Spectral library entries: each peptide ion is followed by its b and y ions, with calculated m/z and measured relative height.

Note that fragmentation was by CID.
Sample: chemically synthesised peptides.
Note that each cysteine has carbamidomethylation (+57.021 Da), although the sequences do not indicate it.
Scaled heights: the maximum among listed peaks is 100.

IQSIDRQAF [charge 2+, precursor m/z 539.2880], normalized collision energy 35
166.086 9 y1
237.123 10 y2
318.659 1 y5^2
357.201 2 b6^2
375.201 2 y6^2
421.230 24 b7^2
456.749 100 b8^2
521.283 6 y4
557.293 1 b5
713.394 6 b6
841.453 21 b7
912.490 12 b8

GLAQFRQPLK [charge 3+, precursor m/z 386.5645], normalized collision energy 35
171.113 10 b2
394.742 2 y6^2
458.772 4 y7^2
494.290 100 y8^2

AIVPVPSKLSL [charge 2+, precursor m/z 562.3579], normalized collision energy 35
185.128 10 b2
219.134 2 y2
284.197 29 b3
332.218 1 y3
381.250 3 b4
396.753 2 b8^2
420.763 46 y8^2
453.295 2 b9^2
470.297 33 y9^2
480.318 29 b5
496.811 25 b10^2
526.839 2 y10^2
547.345 5 y5
644.398 40 y6
792.498 3 b8
840.519 100 y8
905.582 4 b9
939.587 4 y9
992.614 4 b10

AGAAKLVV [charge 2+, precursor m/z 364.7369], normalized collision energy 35
118.086 17 y1
129.066 9 b2
200.103 8 b3
217.155 5 y2
265.189 5 y5^2
271.140 6 b4
300.708 16 y6^2
306.197 18 b7^2
329.218 6 y7^2
330.239 2 y3
399.235 3 b5
458.334 11 y4
512.319 9 b6
529.371 21 y5
600.408 24 y6
611.388 100 b7
657.429 7 y7

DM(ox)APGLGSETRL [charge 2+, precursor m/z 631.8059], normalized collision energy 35
263.070 25 b2
288.203 3 y2
334.107 29 b3
389.251 7 y3
465.256 20 y9^2
488.181 2 b5
500.775 28 y10^2
518.293 5 y4
566.259 43 b11^2
574.292 7 y11^2
601.265 25 b6
605.325 8 y5
658.286 4 b7
662.347 39 y6
745.319 3 b8
775.431 5 y7
832.452 6 y8
874.361 4 b9
929.505 100 y9
975.409 2 b10
1000.542 24 y10

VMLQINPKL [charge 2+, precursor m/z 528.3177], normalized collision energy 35
231.116 24 b2
260.197 4 y2
344.200 10 b3
356.721 2 y6^2
357.250 24 y3
413.263 25 y7^2
462.770 29 b8^2
471.293 100 y4
472.259 25 b4
478.784 8 y8^2
584.377 25 y5
585.343 32 b5
699.386 20 b6
712.435 23 y6
796.439 6 b7
825.519 73 y7
924.534 5 b8
956.560 4 y8

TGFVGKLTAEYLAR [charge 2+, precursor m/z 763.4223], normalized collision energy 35
246.156 2 y2
306.145 20 b3
359.240 4 y3
405.213 6 b4
412.219 1 y7^2
462.235 4 b5
468.761 6 y8^2
502.774 2 b10^2
522.303 22 y4
532.809 8 y9^2
561.319 17 y10^2
584.306 2 b11^2
590.330 9 b6
610.854 20 y11^2
651.346 15 y5
676.366 4 b13^2
684.388 20 y12^2
703.414 28 b7
712.898 9 y13^2
722.383 34 y6
804.461 10 b8
823.431 83 y7
875.499 8 b9
936.515 100 y8
1004.541 8 b10
1064.610 20 y9
1121.631 70 y10
1167.604 2 b11
1220.700 9 y11
1280.688 3 b12
1351.726 7 b13